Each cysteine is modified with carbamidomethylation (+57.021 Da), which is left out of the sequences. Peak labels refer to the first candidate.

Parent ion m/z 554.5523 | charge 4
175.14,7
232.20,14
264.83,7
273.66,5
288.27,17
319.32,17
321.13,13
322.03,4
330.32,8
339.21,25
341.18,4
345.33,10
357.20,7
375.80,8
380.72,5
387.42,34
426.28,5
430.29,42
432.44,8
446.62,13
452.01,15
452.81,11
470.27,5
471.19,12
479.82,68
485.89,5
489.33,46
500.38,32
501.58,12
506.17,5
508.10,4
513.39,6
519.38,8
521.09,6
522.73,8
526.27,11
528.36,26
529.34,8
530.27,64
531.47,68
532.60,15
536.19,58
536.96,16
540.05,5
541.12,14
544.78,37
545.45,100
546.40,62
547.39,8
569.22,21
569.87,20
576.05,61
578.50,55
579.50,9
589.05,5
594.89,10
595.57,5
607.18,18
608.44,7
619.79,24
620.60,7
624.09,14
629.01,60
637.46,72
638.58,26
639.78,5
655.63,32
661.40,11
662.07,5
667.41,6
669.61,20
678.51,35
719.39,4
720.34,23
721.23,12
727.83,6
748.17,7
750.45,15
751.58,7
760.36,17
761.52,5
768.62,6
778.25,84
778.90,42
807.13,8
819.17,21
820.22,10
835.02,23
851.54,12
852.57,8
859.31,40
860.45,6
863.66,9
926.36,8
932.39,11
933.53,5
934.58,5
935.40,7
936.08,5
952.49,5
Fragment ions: 175.14 y1; 232.20 y2; 330.32 y7²⁺; 345.33 y3; 430.29 b8²⁺; 432.44 y4; 479.82 b9²⁺; 489.33 y5; 528.36 y6-H2O; 530.27 b10²⁺; 576.05 b17³⁺; 578.50 y12²⁺; 629.01 y13²⁺; 678.51 y14²⁺; 760.36 b7; 761.52 b7 iso1; 778.25 b15²⁺; 835.02 b16²⁺; 859.31 b8; 860.45 b8 iso1; 863.66 b17²⁺
Best match: FHGYSPAVVTGKPVDLGGSLGR isolated at M+1 (90%); else HEQAHGAQVRAAVAVHHALGR (5%)
PTMs: none
Molecular formula: C100H156N28O29
Calculated mass: 2213.1593 Da
Matched intensity: 36%
Backbone bonds with an ion: 11 of 21
Stretches of unproven order: F1-A7, G11-D15

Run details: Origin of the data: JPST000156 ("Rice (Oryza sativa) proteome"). The specimen is from Oryza sativa. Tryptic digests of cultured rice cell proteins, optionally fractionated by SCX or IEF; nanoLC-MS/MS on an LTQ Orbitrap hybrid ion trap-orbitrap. Sample conditions: material: undifferentiated cultured cells; extract: tryptic digest; fraction: IEF fraction 5. The protease used was trypsin. The data come from LTQ Orbitrap. Low-resolution MS/MS; allow 0.5 m/z on fragment masses.